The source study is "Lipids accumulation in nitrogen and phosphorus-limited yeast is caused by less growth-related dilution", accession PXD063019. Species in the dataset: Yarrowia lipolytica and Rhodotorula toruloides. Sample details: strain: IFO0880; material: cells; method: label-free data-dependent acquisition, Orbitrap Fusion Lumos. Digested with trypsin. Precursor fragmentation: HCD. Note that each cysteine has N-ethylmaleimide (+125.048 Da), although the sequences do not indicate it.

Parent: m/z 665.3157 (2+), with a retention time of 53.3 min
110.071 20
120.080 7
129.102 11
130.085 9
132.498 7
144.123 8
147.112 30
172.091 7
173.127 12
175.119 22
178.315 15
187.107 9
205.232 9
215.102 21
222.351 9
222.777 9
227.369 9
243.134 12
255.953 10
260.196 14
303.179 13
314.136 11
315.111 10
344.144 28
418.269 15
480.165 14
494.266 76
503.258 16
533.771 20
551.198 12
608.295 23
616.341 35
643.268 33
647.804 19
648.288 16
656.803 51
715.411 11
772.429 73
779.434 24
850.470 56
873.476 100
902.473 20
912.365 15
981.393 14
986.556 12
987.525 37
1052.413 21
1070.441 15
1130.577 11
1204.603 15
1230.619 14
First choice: NCHADFVSALK
Confidence in the match: 0.99
PTMs: only the fixed ones | Formula: C58H88N16O18S | Share of listed intensity explained: 45% | Cleavages seen: 7 of 10
Fragment matches:
y(1) 147.112
y(2) 260.196
y(4) 418.269
y(7) 779.434
y(8) 850.470
y(9) 987.525
y(9)^2 494.266
y(10)^2 608.295
b(3) 480.165
b(4) 551.198
b(7) 912.365
b(9) 1070.441
y(1)-H2O 129.102
y(1)-NH3 130.085
b(8)-H2O 981.393
b(9)-H2O 1052.413
a(2) 315.111
parent-NH3^2 656.803
int(VS) 187.107
H immonium 110.071
F immonium 120.080
Probable second peptide in the scan: VDELTGVIAEQR (2+, m/z 665.35): y(1) 175.119, b(2) 215.102, y(2) 303.179, b(3) 344.144, y(4) 503.258, y(5) 616.341, y(6) 715.411, y(7) 772.429, y(8) 873.476, y(9) 986.556